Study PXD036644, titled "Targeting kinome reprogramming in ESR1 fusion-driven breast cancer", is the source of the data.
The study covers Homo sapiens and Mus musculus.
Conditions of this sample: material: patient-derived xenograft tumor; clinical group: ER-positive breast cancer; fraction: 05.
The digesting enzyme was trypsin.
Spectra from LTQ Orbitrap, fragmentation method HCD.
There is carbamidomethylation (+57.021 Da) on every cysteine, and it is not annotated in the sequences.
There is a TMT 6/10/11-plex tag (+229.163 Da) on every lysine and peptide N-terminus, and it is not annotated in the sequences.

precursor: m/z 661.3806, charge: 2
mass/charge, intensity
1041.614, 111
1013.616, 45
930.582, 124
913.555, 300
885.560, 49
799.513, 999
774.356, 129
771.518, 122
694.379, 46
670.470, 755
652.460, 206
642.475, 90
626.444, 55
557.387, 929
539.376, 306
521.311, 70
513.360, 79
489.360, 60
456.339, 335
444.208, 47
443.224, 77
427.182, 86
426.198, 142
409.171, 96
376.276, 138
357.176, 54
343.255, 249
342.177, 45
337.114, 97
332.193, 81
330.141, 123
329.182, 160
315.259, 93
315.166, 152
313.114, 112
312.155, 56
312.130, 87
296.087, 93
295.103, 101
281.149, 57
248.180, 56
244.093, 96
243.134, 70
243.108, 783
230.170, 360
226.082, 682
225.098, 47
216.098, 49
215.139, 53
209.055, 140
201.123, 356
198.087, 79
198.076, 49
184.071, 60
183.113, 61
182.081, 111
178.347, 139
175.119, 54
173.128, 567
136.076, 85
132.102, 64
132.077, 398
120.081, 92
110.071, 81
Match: ILTLENQVY
Conf.: 99%
Formula: C58[13C]4H101N12[15N]O18
Theoretical neutral mass: 1320.7492 Da
Precursor error: -1.9 ppm
Intensity explained: 46%
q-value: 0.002
From protein: Golgin subfamily A member 4 (GOLGA4, Q13439)
Organism: Homo sapiens
Measured neutral mass: 1320.747 Da
Residues the ladder does not order: none
Marked peaks:
mz,ion
799.513,b5
557.387,b3
670.470,b4
230.170,intact tag
456.339,b2
539.376,b3-H2O
913.555,b6
343.255,b1
652.460,b4-H2O
771.518,a5
182.081,y1
1041.614,b7
315.259,a1
642.475,a4
136.076,imm(Y)
281.149,y2
357.176,int. LEN
885.560,a6
342.177,int. NQV
1013.616,a7